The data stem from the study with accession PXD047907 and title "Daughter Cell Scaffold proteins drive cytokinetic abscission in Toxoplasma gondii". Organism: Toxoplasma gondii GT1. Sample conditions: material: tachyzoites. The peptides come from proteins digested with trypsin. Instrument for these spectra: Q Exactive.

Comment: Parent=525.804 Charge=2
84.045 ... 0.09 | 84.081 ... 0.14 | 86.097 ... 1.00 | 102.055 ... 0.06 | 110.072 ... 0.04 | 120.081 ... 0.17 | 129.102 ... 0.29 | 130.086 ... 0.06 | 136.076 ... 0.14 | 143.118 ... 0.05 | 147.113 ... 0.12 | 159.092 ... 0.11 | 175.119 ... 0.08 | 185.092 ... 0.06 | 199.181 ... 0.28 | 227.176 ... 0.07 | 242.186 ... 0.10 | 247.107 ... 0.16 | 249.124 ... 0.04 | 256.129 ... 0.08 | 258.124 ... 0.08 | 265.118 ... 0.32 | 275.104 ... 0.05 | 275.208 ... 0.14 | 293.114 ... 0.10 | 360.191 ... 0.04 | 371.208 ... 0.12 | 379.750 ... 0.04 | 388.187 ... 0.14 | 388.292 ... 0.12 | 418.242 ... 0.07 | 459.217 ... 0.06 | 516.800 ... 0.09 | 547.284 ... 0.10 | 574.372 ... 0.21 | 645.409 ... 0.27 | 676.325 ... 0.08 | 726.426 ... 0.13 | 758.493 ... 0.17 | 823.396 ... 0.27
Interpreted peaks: 147.113 y1 | 275.208 y2 | 388.292 y3 | 574.372 y4 | 645.409 y5 | 758.493 y6 | 379.750 y6++ | 293.114 b2 | 129.102 y1-H2O | 130.086 y1-NH3 | 275.104 b2-H2O | 388.187 b3-H2O | 102.055 a1 | 265.118 a2 | 516.800 parent-H2O++ | 242.186 internal LK | 258.124 internal AW | 371.208 internal LAW | 84.045 Imm-E-H2O | 84.081 Imm-K-NH3 | 86.097 Imm-L/I | 136.076 Imm-Y | 159.092 Imm-W
Candidates:
1. EYLAWLKK	99%
Mods: none | Chemical formula: C52H79N11O12 | Monoisotopic mass: 1049.5910 Da | Matched intensity: 69% | Bond coverage: 6 of 7 | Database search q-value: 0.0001 | Organism: Toxoplasma gondii | Precursor neutral mass: 1049.593 Da | Order taken from the database: E1-Y2